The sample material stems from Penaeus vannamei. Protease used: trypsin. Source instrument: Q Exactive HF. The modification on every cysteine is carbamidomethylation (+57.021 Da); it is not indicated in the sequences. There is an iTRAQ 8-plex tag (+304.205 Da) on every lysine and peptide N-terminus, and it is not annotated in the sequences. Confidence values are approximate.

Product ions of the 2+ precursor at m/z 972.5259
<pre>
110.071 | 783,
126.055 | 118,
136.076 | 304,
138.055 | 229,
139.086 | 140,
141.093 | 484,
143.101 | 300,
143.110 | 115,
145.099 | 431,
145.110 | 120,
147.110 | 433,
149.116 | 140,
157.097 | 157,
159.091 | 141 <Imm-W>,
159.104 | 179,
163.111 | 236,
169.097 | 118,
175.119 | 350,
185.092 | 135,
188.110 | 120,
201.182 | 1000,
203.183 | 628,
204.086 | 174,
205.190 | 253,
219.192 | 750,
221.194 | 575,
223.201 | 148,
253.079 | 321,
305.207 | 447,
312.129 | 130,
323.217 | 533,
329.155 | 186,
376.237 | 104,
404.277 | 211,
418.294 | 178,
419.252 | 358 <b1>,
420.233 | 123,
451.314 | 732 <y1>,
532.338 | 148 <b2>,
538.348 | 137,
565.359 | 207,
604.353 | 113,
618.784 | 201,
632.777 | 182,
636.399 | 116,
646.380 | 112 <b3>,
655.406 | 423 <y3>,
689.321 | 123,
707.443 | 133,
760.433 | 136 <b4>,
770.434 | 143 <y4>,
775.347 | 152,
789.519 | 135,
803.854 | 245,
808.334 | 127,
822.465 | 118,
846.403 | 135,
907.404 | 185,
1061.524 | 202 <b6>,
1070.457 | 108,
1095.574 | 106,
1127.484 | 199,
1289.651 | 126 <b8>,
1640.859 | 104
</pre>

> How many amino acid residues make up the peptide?
A total of 11 residues.

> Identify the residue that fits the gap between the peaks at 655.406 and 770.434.
The step is 115.028; asparagine (N) with deamidation has residue mass 115.027 and matches it.

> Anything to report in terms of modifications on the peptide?
Yes. Mods: deamidation on N8.

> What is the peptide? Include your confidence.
{"NLNNWDLN[Deamidated]GFK": "high, 99%"}

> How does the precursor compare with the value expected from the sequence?
The calculated m/z comes out at 972.5254, for an error of +0.5 ppm.

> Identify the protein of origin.
Putative RNA-binding protein 4 isoform X2 (C7M84_002401, A0A3R7MK72), residues 150 to 160.

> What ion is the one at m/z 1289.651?
The peak at m/z 1289.651 is b8: the first 8 residues (NLNNWDLN), charge 1+.